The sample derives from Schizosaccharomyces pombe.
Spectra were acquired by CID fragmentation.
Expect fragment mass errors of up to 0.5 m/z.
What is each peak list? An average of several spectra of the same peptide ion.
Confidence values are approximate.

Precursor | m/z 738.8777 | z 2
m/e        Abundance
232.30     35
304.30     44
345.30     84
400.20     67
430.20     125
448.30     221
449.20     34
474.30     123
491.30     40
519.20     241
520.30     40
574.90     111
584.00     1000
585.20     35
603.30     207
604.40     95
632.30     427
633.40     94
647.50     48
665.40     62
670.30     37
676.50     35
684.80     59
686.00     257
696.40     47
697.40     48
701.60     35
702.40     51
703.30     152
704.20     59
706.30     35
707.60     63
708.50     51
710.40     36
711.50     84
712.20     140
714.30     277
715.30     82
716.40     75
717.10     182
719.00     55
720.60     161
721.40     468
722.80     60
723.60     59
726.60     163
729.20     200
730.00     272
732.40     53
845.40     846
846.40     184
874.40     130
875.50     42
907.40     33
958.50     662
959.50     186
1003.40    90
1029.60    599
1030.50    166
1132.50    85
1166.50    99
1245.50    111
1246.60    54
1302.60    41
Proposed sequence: FYHAILEEELGR (prob. 99%)
Mods: none; Chemical formula: C68H101N17O20; Calculated mass: 1475.7409 Da; Bond coverage: 11 of 11; Protein match: Eukaryotic translation initiation factor 3 subunit I (sum1, P79083); Residues: 272-283; Protein's organism: Schizosaccharomyces pombe
Annotation:
| m/z | ion |
|---|---|
| 232.30 | y2 |
| 345.30 | y3 |
| 430.20 | b3-18 |
| 448.30 | b3 |
| 449.20 | b3 13C |
| 474.30 | y4 |
| 491.30 | a4 |
| 519.20 | b4 |
| 520.30 | b4 13C |
| 574.90 | y10-18^2+ |
| 584.00 | y10^2+ |
| 603.30 | y5 |
| 604.40 | y5 13C |
| 632.30 | b5 |
| 633.40 | b5 13C |
| 665.40 | y11^2+ |
| 714.30 | y6-18 |
| 730.00 | precursor-18^2+ |
| 732.40 | y6 |
| 845.40 | y7 |
| 846.40 | y7 13C |
| 874.40 | b7 |
| 875.50 | b7 13C |
| 958.50 | y8 |
| 959.50 | y8 13C |
| 1003.40 | b8 |
| 1029.60 | y9 |
| 1030.50 | y9 13C |
| 1132.50 | b9 |
| 1166.50 | y10 |
| 1245.50 | b10 |
| 1246.60 | b10 13C |
| 1302.60 | b11 |